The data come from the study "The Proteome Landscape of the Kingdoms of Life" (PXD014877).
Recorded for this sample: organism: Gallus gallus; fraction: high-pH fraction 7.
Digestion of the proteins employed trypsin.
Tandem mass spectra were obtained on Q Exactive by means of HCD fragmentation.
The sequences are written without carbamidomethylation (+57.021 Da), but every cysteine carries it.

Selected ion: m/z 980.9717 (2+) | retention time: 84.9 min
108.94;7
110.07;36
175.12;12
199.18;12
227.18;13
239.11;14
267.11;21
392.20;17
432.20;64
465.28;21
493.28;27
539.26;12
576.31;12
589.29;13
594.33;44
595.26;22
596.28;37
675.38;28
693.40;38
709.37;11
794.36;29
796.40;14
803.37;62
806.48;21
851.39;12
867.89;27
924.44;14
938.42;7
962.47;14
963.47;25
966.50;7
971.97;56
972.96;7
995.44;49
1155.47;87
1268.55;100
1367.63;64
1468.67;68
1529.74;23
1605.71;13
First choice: ILEHTVLCGSQQYPCR
ID confidence: 0.99
Lower-ranked matches: none close
Chemical formula: C83H133N25O26S2; Theoretical neutral mass: 1959.9295 Da; Precursor error: -0.3 ppm; Explained intensity: 86%; Bond coverage: 13 of 15; Protein match: Presequence protease, mitochondrial (PITRM1, A0A8V0XRX1); Observed mass: 1959.929 Da; Order not fixed by the main ion series: P14-C15
Fragment assignments: 110.07 = imm. H | 175.12 = y1 | 199.18 = a2 | 227.18 = b2 | 239.11 = HT internal | 267.11 = EH internal | 432.20 = y3 | 465.28 = a4 | 493.28 = b4 | 576.31 = b5-18 | 594.33 = b5 | 595.26 = y4 | 675.38 = b6-18 | 693.40 = b6 | 794.36 = y13-18(2+) | 803.37 = y13(2+) | 806.48 = b7 | 851.39 = y6 | 867.89 = y14(2+) | 924.44 = y15(2+) | 938.42 = y7 | 966.50 = b8 | 971.97 = parent-18(2+) | 995.44 = y8 | 1155.47 = y9 | 1268.55 = y10 | 1367.63 = y11 | 1468.67 = y12 | 1529.74 = b13 | 1605.71 = y13